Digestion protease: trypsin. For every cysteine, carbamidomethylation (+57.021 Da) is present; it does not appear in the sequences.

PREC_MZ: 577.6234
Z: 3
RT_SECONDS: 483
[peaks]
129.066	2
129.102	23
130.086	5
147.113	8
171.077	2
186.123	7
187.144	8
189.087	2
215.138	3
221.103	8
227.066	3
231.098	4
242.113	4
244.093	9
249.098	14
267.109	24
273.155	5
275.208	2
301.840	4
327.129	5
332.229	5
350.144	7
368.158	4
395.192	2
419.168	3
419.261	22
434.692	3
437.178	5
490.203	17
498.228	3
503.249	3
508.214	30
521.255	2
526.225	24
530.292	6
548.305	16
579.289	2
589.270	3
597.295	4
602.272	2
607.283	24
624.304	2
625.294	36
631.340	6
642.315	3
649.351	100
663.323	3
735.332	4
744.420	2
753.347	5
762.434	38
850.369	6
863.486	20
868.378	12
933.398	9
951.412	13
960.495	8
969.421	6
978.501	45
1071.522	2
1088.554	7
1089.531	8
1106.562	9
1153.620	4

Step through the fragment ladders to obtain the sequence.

With m/z 577.6234 and charge 3+, the precursor has a neutral mass of 1729.848 Da.

y ions read from the C-terminal end; the starting point is water plus a proton (19.018):
y1 147.113: +128.095 = K
y2 275.208: +128.095 = K
y3 332.229: +57.021 = G
y4 419.261: +87.032 = S
y5 548.305: +129.044 = E
y6 649.351: +101.046 = T
y7 762.434: +113.083 = L/I
y8 863.486: +101.052 = T
y9 978.501: +115.015 = D
y10 1106.562: +128.061 = Q
Intact peptide (MH+) less the final y ion: 624.29 = unidentified residues

Stepping through the b ions from the N-terminus, beginning from a proton (1.007):
b2 267.109: +266.102 = perhaps E + H (order unknown)
b3 368.158: +101.049 = T
b5 526.225: +158.067 = perhaps A + S, or G + T (order unknown)
b6 625.294: +99.069 = V
b7 753.347: +128.053 = Q
b8 868.378: +115.031 = D
b9 969.421: +101.043 = T

These singly charged ions give only part of the sequence: [gap 266.102]T[gap 158.067]VQDTLTESGKK. L = Leu or Ile.

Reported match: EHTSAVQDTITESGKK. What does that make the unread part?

EH accounts for the 266.102 gap (calc. 266.102).
SA accounts for the 158.067 gap (calc. 158.069).
Calculated mass 1729.848 Da; observed 1729.848 Da.

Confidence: very strong
What each peak is: 129.102: y1-18, 130.086: y1-17, 147.113: y1, 171.077: internal TS-18, 186.123: internal GK, 187.144: internal TI-28, 189.087: internal TS, 215.138: internal TI, 231.098: internal TE, 244.093: internal QD, 249.098: b2-18, 267.109: b2, 273.155: internal SGK, 275.208: y2, 332.229: y3, 350.144: b3-18, 368.158: b3, 419.261: y4, 434.692: b8^2, 437.178: b4-18, 498.228: a5, 508.214: b5-18, 526.225: b5, 530.292: y5-18, 548.305: y5, 597.295: a6, 607.283: b6-18, 625.294: b6, 631.340: y6-18, 649.351: y6, 744.420: y7-18, 753.347: b7, 762.434: y7, 850.369: b8-18, 863.486: y8, 868.378: b8, 951.412: b9-18, 960.495: y9-18, 969.421: b9, 978.501: y9, 1088.554: y10-18, 1089.531: y10-17, 1106.562: y10